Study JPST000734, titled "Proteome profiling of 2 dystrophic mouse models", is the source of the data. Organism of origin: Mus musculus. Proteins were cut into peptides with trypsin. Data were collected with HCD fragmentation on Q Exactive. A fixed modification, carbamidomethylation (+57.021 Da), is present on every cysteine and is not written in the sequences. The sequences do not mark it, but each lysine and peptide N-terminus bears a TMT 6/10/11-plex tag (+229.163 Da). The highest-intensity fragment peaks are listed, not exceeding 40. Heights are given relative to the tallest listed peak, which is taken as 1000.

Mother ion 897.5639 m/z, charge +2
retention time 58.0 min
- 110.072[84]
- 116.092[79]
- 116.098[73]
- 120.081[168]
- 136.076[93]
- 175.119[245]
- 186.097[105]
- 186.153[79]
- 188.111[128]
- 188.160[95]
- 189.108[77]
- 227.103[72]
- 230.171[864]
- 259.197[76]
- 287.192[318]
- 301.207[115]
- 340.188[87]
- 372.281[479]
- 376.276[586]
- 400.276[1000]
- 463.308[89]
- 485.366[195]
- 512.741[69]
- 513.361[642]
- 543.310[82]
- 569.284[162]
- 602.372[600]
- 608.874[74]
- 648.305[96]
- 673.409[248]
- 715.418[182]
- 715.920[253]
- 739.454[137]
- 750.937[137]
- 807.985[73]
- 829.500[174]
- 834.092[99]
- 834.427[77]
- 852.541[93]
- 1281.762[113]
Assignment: GLIPQ[Deamidated]LIGVAPEK
Match confidence: likely
Also possible: GLLPQ[Deamidated]LLGVAPEK (long shot)
The sequence fits with Ile and with Leu.
Measured neutral mass: 1793.113 Da
Assigned peaks for the first candidate:
376.276  y1
602.372  y3
673.409  y4
829.500  y6
1281.762  y10
287.192  b1
400.276  b2
513.361  b3
739.454  b5
852.541  b6
259.197  a1
372.281  a2
485.366  a3
227.103  int(PQ[Deamidated])
340.188  int(IPQ[Deamidated])
230.171  whole tag